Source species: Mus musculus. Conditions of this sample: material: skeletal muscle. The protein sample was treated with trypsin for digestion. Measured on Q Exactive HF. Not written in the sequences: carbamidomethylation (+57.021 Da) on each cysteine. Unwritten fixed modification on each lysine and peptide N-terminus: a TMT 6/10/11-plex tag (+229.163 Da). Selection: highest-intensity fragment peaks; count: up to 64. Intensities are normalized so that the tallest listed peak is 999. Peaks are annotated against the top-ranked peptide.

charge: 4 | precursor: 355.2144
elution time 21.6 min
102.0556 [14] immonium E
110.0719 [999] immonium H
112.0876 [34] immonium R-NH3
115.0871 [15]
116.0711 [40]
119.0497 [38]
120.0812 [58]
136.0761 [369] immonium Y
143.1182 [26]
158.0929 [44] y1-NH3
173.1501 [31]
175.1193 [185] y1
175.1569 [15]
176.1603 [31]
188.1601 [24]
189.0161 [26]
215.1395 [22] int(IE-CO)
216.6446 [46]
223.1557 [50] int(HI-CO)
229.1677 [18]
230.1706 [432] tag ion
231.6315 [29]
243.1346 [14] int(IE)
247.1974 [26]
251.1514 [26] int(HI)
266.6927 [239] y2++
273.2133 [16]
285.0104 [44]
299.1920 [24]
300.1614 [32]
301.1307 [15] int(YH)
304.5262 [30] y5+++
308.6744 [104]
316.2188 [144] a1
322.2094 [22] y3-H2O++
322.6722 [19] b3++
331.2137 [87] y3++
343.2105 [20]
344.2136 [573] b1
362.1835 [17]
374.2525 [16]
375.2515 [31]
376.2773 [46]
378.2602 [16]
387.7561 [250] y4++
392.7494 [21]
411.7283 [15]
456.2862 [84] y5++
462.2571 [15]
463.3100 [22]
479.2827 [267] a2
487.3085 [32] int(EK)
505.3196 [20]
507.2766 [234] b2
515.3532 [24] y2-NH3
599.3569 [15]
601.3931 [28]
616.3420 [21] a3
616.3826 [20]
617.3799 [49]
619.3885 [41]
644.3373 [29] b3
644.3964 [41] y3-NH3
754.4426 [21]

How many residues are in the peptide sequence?
7 residues.

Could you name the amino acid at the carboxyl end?
Arginine (R)

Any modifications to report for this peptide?
No, none to report.

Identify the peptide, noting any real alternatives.
NYHIEKR
Chance of being right: 99%

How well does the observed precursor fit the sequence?
The expected m/z is 355.2134, making the error +2.9 ppm.

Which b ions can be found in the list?
b1, b2 and b3.

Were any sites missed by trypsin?
1 altogether: after K6.